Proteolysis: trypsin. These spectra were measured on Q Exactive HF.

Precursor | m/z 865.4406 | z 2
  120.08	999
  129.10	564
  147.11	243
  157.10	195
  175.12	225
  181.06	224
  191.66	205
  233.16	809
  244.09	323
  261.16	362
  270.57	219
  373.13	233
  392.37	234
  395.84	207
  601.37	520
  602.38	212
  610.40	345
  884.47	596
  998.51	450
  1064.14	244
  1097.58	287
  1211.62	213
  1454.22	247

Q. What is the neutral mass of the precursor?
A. 1728.867 Da, where the mass equals 2 times (m/z − 1.00728).

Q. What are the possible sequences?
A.
1) FIEENVNPADAEILR (99%)

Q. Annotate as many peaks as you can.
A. 120.08 [imm F] | 175.12 [y1] | 233.16 [a2] | 244.09 [internal-EN] | 261.16 [b2] | 601.37 [y5] | 884.47 [y8] | 998.51 [y9] | 1097.58 [y10] | 1211.62 [y11]

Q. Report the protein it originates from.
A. Acetyl-CoA carboxylase (CNMCM8927_003230, A0AAN5YWL3, Aspergillus lentulus), residues 881 to 895 (not unique: other genes encoding it, 1).

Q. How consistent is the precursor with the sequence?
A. The error is -0.9 ppm relative to the theoretical m/z of 865.4414.

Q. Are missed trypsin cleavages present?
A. The peptide contains none.